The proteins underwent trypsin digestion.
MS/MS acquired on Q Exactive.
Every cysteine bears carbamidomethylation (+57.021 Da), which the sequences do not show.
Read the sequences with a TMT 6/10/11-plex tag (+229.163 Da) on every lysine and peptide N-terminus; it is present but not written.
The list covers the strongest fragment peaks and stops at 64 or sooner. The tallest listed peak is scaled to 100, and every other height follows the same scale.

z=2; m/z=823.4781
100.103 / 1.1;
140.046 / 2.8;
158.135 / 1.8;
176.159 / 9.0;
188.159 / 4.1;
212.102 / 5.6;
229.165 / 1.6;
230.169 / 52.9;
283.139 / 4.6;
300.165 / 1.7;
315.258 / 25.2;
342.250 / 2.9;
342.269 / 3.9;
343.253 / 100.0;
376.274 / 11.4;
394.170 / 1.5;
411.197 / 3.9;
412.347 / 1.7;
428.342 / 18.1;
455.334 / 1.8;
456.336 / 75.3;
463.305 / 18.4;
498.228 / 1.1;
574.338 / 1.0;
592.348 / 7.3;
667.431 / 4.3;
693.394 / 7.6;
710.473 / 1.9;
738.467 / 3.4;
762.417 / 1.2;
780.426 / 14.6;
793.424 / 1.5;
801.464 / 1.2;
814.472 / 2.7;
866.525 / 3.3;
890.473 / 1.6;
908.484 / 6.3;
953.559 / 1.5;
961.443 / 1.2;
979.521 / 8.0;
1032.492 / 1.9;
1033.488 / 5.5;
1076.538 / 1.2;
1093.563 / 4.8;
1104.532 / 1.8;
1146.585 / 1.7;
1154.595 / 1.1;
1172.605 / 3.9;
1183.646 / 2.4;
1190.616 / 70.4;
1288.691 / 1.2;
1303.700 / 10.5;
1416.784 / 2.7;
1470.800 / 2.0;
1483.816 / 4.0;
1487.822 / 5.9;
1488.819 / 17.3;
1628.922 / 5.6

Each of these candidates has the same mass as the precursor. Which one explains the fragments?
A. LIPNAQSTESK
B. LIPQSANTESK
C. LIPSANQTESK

The answer is A.

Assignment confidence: almost certain
Peak labels: 343.25: b1, 456.34: b2, 1190.62: y9, 230.17: cleaved tag, 315.26: a1, 463.31: y2, 428.34: a2, 780.43: y5, 376.27: y1, 1303.70: y10, 979.52: y7, 693.39: y4, 592.35: y3, 908.48: y6, 212.10: internal PN, 1093.56: y8, 283.14: internal PNA, 667.43: b4, 411.20: internal PNAQ, 1172.61: y9-18, 738.47: b5, 866.53: b6, 814.47: parent-18^2, 1183.65: b9, 710.47: a5, 890.47: y6-18, 953.56: b7, 1076.54: y8-17, 762.42: y5-18, 498.23: internal PNAQS, 574.34: y3-18